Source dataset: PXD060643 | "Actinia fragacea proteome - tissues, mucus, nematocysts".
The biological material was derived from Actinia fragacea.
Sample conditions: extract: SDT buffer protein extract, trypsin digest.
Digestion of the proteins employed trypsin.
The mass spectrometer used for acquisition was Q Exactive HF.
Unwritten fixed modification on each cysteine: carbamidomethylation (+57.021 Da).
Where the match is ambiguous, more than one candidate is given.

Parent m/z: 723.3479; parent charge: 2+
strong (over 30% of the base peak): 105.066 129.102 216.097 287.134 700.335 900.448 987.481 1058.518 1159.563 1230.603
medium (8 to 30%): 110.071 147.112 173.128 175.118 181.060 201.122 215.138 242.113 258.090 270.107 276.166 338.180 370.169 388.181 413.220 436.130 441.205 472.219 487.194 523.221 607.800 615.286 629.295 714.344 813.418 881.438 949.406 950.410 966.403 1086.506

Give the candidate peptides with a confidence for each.
SQATASSLASEHTR, probability 0.90

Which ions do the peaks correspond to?
| m/z | ion |
|---|---|
| 110.07 | imm H |
| 173.13 | int. SL-CO |
| 175.12 | y1 |
| 201.12 | int. SL |
| 216.10 | b2 |
| 270.11 | b3-NH3 |
| 276.17 | y2 |
| 287.13 | b3 |
| 370.17 | b4-H2O |
| 388.18 | b4 |
| 413.22 | y3 |
| 441.21 | b5-H2O |
| 629.30 | y5 |
| 700.34 | y6 |
| 714.34 | prec-H2O++ |
| 813.42 | y7 |
| 900.45 | y8 |
| 987.48 | y9 |
| 1058.52 | y10 |
| 1159.56 | y11 |
| 1230.60 | y12 |

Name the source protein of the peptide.
Intraflagellar transport protein 74 homolog (LOC116293061, A0A6P8HMR9, Actinia tenebrosa), residues 412 to 425.

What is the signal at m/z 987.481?
Peak m/z 987.481 -> y9: the last 9 residues (SSLASEHTR), charge 1+.

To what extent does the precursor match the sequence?
Since the calculated m/z is 723.3526, the error works out to -6.5 ppm.